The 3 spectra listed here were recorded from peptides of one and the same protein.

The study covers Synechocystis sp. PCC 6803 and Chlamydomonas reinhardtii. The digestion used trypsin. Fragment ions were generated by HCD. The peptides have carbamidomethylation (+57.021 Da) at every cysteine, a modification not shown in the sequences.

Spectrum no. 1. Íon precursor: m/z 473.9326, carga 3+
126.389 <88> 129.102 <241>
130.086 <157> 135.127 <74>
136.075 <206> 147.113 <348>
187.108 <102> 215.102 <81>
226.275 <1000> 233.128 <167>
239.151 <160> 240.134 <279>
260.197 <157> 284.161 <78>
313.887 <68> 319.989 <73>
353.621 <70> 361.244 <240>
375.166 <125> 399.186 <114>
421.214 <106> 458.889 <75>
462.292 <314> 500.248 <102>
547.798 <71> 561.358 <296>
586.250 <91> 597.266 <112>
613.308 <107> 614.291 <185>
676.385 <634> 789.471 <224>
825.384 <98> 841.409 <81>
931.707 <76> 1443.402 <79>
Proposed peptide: QKPYNLDVTTLK, confident
Ions assigned:
- 129.10: y1-18
- 130.09: y1-17
- 136.08: Y immonium
- 147.11: y1
- 187.11: int DV-28
- 215.10: int DV
- 239.15: b2-18
- 240.13: b2-17
- 260.20: y2
- 361.24: y3
- 375.17: int PYN
- 421.21: b7-18^2
- 462.29: y4
- 500.25: b4-17
- 561.36: y5
- 613.31: b5-18
- 614.29: b5-17
- 676.39: y6
- 789.47: y7

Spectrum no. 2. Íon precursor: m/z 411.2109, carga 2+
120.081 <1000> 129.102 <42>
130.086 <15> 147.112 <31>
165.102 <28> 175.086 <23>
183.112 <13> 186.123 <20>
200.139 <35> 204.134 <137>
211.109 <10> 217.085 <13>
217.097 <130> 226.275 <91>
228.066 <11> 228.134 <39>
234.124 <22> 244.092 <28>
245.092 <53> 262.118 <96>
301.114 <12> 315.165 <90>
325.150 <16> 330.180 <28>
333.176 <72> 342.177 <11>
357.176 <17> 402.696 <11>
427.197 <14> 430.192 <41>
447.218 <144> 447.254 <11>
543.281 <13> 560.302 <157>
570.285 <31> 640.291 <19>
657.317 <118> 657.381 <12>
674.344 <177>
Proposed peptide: FNINEGK, confident
Ions assigned:
- 120.08: F immonium
- 129.10: y1-18
- 130.09: y1-17
- 147.11: y1
- 186.12: y2-18
- 200.14: int NI-28
- 204.13: y2
- 228.13: int NI
- 234.12: a2
- 244.09: int NE
- 245.09: b2-17
- 262.12: b2
- 301.11: int NEG
- 315.17: y3-18
- 333.18: y3
- 342.18: int NIN
- 357.18: int INE
- 402.70: prec-17^2
- 430.19: y4-17
- 447.22: y4
- 543.28: y5-17
- 560.30: y5
- 657.32: y6-17
- 674.34: y6

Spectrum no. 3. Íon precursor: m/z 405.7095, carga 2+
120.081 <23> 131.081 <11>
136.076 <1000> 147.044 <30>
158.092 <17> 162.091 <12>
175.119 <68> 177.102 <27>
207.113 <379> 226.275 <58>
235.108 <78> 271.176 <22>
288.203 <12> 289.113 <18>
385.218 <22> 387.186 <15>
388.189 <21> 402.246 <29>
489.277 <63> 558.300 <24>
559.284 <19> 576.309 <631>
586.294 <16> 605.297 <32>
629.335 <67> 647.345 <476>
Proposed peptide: YASSNLR, confident
Ions assigned:
- 136.08: Y immonium
- 158.09: y1-17
- 175.12: y1
- 207.11: a2
- 235.11: b2
- 271.18: y2-17
- 288.20: y2
- 289.11: int SSN
- 385.22: y3-17
- 402.25: y3
- 489.28: y4
- 558.30: y5-18
- 559.28: y5-17
- 576.31: y5
- 629.34: y6-18
- 647.35: y6

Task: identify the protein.
DNA-directed RNA polymerase subunit alpha (rpoA, Q8HUH2, Chlamydomonas reinhardtii).

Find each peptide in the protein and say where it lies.
FNINEGK (166-172), QKPYNLDVTTLK (177-188), YASSNLR (470-476).

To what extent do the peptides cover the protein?
Residues covered: 26; residues in the protein: 550; coverage: 5%.